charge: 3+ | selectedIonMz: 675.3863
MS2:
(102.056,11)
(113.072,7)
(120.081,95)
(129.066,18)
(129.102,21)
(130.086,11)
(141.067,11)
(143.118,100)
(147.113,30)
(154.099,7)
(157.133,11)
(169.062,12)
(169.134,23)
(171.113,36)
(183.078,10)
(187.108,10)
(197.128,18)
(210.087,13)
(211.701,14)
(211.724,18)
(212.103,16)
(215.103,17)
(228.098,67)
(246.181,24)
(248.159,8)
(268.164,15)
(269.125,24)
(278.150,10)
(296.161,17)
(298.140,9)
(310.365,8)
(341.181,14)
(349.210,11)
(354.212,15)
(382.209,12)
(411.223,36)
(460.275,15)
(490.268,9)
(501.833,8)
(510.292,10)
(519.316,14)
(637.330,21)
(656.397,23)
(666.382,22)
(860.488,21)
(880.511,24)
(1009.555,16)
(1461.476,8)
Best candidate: GIVDTLPNGILAGFPVVDVK
P(correct): 0.90
Theoretical neutral mass: 2023.1354 Da
Precursor error: +0.8 ppm
Share of listed intensity explained: 47%
Bonds covered: 6 of 19
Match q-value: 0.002
Protein match: Elongation factor G (fusA, Q0K611)
Protein positions: 553-572
Taxon: Cupriavidus necator
Neutral mass: 2023.137 Da
Order taken from the database: G1-I2, V3-A12, G13-F14, P15-V16, V17-D18
Ions assigned: 147.113 = y1, 246.181 = y2, 460.275 = y4, 656.397 = y6, 860.488 = y8, 171.113 = b2, 129.102 = y1-H2O, 130.086 = y1-NH3, 143.118 = a2, 269.125 = int(PNG), 382.209 = int(LPNG), 411.223 = int(PVVD), 510.292 = int(PVVDV), 120.081 = F immonium

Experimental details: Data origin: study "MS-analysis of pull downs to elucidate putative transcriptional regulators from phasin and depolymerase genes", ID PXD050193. The material is from Cupriavidus necator H16. Conditions of this sample: strain: Re2058/pCB113 (derived from H16); material: promoter pull-down eluate from crude protein extract; medium: mineral salts medium with canola oil and urea; treatment: promoter DNA pull-down. Proteins were cut into peptides with trypsin. For these measurements the instrument was Q Exactive HF. Fragment m/z values are singly charged equivalents where a charge could be assigned, and as recorded otherwise.